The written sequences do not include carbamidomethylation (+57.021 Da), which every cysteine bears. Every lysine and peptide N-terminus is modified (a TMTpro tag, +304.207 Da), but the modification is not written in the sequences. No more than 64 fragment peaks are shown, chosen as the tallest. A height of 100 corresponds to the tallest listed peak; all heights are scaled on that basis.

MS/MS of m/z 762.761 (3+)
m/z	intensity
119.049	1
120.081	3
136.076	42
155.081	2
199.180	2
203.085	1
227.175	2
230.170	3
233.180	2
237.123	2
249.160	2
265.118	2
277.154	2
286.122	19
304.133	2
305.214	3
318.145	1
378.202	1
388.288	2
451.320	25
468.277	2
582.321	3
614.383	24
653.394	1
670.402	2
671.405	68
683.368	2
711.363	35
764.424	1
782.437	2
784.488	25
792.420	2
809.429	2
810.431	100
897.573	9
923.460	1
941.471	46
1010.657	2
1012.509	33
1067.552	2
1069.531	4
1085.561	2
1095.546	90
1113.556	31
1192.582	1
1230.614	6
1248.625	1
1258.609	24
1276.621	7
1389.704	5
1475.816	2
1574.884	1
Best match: YNEVMATYLLLGYK, 0.99
Chemical formula: C95[13C]14H170N18[15N]4O28S
Calculated mass: 2285.2627 Da
Species: Rattus norvegicus
Neutral mass: 2285.261 Da
Assignments: 136.076 = Imm-Y; 199.180 = LL-CO internal; 203.085 = MA internal; 227.175 = LL internal; 237.123 = TY-CO internal; 249.160 = YL-CO internal; 265.118 = TY internal; 277.154 = YL internal; 286.122 = MAT-H2O internal; 304.133 = MAT internal; 305.214 = cleaved tag; 378.202 = TYL internal; 451.320 = y1; 468.277 = b1; 582.321 = b2; 614.383 = y2; 653.394 = y3-H2O; 671.405 = y3; 683.368 = a3; 711.363 = b3; 782.437 = a4; 784.488 = y4; 792.420 = b4-H2O; 810.431 = b4; 897.573 = y5; 923.460 = b5-H2O; 941.471 = b5; 1010.657 = y6; 1012.509 = b6; 1085.561 = a7; 1095.546 = b7-H2O; 1113.556 = b7; 1248.625 = a8; 1258.609 = b8-H2O; 1276.621 = b8; 1389.704 = b9

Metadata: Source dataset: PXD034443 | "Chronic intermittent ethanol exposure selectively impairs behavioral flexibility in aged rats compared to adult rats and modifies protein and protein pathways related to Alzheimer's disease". Sample source (organism): Rattus norvegicus. Conditions of this sample: material: hippocampus; time: young adult (8 weeks old at start); tmt mix: ethanol gavage and water gavage rats; fraction: 18. Protease used: trypsin. Measurements were performed with Q Exactive HF as the instrument.